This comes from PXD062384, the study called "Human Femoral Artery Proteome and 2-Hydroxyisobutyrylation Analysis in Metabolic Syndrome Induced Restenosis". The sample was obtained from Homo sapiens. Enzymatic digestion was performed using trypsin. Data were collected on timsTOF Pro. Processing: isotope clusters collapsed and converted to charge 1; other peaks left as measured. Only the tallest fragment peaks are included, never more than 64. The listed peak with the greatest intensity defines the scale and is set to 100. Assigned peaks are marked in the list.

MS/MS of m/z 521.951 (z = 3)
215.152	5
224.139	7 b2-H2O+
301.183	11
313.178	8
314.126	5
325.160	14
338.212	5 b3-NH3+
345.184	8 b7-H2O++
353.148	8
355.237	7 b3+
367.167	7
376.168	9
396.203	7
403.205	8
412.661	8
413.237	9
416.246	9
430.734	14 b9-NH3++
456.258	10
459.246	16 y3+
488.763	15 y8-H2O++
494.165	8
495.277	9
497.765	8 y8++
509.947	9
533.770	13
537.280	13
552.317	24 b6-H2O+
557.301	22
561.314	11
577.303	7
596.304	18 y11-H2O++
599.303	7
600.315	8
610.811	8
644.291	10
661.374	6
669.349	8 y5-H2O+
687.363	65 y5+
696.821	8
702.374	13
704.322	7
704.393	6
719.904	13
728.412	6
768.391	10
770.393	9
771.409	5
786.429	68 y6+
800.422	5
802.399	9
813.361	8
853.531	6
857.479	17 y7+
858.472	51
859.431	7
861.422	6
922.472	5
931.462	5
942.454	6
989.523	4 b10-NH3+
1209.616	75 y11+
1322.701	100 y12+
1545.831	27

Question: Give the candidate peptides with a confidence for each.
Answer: QLLGSAHAVEVFHR - 99%

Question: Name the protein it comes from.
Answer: Spectrin alpha chain, erythrocytic 1 (SPTA1, P02549), residues 1177 to 1190.